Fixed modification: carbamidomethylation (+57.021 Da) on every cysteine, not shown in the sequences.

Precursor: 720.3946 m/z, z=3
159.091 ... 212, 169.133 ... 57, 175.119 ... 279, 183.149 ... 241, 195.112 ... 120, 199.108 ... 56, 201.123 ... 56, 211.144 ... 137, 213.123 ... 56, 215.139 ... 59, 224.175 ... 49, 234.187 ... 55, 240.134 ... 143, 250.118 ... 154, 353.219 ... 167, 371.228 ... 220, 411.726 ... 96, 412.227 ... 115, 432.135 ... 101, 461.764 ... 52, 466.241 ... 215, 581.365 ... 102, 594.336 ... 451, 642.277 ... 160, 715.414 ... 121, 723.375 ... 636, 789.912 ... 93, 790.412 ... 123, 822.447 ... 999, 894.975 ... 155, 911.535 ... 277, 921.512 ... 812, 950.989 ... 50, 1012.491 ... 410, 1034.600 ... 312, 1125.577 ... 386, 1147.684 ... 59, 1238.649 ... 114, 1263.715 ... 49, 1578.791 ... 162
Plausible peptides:
- KLEPISNDDLLVVEKYQR, 0.99
Modified residues: none; Mass error: -0.7 ppm; Cleavages seen: 10 of 17; Source protein: Myoferlin (MYOF, Q9NZM1); Location: 553-570; Protein's organism: Homo sapiens; Observed mass: 2158.162 Da
Peaks accounted for: y1 = 175.12, y3 = 466.24, y4 = 594.34, y5 = 723.38, y6 = 822.45, y6++ = 411.73, y7 = 921.51, y8 = 1034.60, y9 = 1147.68, y13 = 1578.79, y13++ = 789.91, y15++ = 894.98, b3 = 371.23, b5 = 581.37, b9 = 1012.49, b10 = 1125.58, b11 = 1238.65, y16-NH3++ = 950.99, b2-H2O = 224.18, b3-H2O = 353.22, int. PI-CO = 183.15, int. IS = 201.12, int. PI = 211.14, int. SNDD = 432.14, int. PISNDD = 642.28, y13++ M+1 = 790.41

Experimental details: The biological material was derived from Homo sapiens. Recorded for this sample: material: lung tissue; clinical group: lung squamous cell carcinoma tumor; method: label-free LC-MS/MS, Q Exactive, basic reversed-phase fractionation; fraction: bRPLC fraction 06. Protease for the digest: trypsin. Peptides were fragmented with HCD.